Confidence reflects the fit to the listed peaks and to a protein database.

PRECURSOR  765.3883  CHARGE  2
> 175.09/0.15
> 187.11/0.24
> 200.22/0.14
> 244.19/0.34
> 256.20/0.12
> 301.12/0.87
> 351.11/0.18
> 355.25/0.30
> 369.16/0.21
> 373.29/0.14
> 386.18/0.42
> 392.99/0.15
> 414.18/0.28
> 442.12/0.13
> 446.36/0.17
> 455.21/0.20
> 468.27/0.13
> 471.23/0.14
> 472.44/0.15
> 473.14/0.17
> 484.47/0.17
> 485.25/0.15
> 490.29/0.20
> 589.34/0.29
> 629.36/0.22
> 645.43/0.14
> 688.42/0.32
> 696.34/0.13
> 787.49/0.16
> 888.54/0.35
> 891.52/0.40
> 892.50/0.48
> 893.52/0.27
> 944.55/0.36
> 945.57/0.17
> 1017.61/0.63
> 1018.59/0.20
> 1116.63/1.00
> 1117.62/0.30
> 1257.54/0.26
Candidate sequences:
1. ADNIVETVVSEEPK: 99%
Modifications: none
Chemical formula: C65H108N16O26
Theoretical neutral mass: 1528.7621 Da
Bond coverage: 10 of 13
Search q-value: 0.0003
Protein match: Transcription termination factor Rho (rho, B8I1N0)
Fragment assignments:
1116.63  y10
301.12  b3
1017.61  y9
386.18  a4
888.54  y8
244.19  y2
688.42  y6
1117.62  y10 isotope
355.25  y3-H2O
589.34  y5
414.18  b4
187.11  b2
1018.59  y9 isotope
787.49  y7
373.29  y3

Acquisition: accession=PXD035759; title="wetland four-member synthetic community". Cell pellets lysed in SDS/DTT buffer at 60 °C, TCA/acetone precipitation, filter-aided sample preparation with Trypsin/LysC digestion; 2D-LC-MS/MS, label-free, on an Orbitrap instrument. Recorded for this sample: organism: Ruminiclostridium cellulolyticum + Desulfovibrio vulgaris + Methanospirillum hungatei + Methanosaeta concilii; strain: H10 + Hildenborough + JF-1 + GP6; material: cells (quad-culture cell pellet); medium: modified VM medium with 10 g/L cellulose. Enzyme: trypsin. Mass spectrometer: LTQ Orbitrap Elite. Fragmentation method: HCD. Fragment tolerance: 0.5 m/z.